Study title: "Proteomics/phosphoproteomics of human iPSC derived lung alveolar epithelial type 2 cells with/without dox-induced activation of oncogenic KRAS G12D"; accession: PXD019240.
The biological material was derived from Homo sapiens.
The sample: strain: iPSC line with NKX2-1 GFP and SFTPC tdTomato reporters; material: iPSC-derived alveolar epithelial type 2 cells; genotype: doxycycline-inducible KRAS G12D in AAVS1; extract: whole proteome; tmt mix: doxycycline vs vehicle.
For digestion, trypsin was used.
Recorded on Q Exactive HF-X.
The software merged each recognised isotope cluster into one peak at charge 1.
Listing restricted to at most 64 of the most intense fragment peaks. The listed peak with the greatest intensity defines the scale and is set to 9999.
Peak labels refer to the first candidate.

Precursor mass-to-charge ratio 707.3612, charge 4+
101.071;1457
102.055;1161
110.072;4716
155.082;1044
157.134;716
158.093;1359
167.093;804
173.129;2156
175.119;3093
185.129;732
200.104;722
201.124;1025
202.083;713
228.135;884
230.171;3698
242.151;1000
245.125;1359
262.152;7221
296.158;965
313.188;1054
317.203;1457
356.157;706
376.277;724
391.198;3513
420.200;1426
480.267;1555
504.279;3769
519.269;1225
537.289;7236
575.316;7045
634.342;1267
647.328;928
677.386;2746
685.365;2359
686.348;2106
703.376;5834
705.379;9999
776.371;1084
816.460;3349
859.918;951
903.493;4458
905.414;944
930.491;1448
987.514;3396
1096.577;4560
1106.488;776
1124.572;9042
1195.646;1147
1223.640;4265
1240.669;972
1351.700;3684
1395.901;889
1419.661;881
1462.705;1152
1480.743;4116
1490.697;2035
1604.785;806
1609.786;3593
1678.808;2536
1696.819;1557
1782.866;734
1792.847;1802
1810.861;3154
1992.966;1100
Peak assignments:
- y1 +R, 175.119
- y2 +S, 262.152
- y3 +E, 391.198
- y4 +L, 504.279
- y5 +A, 575.316
- y6 +Q, 703.376
- y7 +L, 816.460
- y8 +S, 903.493
- b1 +(tmt)-S, 317.203
- b2 +Y, 480.267
- b3 +G, 537.289
- b4 +P, 634.342
- b5 +A, 705.379
- b8 +PGA, 930.491
- b9 +G, 987.514
- b10 +H, 1124.572
- b11 +V, 1223.640
- b12 +Q, 1351.700
- b13 +E, 1480.743
- b14 +E, 1609.786
- b15 +S, 1696.819
- b16 +N, 1810.861
- y1-17, 158.093
- y2-17, 245.125
- y6-18, 685.365
- y6-17, 686.348
- b15-18, 1678.808
- b16-18, 1792.847
- b18-18, 1992.966
- a5, 677.386
- a10, 1096.577
- a11, 1195.646
- a16, 1782.866
- internal GP, 155.082
- internal AL-28, 157.134
- internal LS-28, 173.129
- internal AL, 185.129
- internal QA, 200.104
- internal LS, 201.124
- internal SN, 202.083
- internal VQ, 228.135
- internal LQ, 242.151
- internal LQA, 313.188
- internal PGAGH, 420.200
- internal PGAGHV, 519.269
- Imm-Q, 101.071
- Imm-E, 102.055
- Imm-H, 110.072
- whole tag, 230.171
Proposed peptide: (tmt)-SYGPAPGAGHVQEESNLSLQALESR, 99%
Mods: a TMT 6/10/11-plex tag on the N-terminus; Share of listed intensity explained: 91%; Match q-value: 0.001; Taxon: Homo sapiens; Order not shown by the fragments: P6-A8